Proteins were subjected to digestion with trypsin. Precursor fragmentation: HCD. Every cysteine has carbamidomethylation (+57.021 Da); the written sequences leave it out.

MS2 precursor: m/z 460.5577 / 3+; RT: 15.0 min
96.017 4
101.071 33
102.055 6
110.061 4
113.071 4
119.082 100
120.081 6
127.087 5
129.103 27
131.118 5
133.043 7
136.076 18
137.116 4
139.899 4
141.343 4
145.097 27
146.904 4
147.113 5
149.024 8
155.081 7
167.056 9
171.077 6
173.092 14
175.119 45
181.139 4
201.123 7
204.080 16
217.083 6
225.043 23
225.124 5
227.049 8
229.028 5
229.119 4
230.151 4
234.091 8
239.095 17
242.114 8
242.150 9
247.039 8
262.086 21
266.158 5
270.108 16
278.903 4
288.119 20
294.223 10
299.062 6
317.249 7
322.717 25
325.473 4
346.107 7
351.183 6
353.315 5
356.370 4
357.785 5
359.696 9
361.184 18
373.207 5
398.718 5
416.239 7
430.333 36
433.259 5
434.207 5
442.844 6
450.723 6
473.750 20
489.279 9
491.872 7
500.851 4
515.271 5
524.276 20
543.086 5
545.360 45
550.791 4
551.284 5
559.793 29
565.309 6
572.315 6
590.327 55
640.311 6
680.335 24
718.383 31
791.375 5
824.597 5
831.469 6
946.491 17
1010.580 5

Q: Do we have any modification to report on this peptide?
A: Negative.

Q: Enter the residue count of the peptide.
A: Residue count: 12.

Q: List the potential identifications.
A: TCATDLQTKADR
Probability: 0.99

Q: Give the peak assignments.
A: 101.071 is Q immonium, 133.043 is C(cam) immonium, 175.119 is y1, 234.091 is a2, 262.086 is b2, 270.108 is int(ATD-H2O), 288.119 is int(ATD), 351.183 is y6-NH3²⁺, 359.696 is y6²⁺, 361.184 is y3, 416.239 is y7²⁺, 473.750 is y8²⁺, 489.279 is y4, 515.271 is y9-H2O²⁺, 524.276 is y9²⁺, 550.791 is y10-H2O²⁺, 551.284 is y10-NH3²⁺, 559.793 is y10²⁺, 572.315 is y5-H2O, 590.327 is y5, 718.383 is y6, 831.469 is y7, 946.491 is y8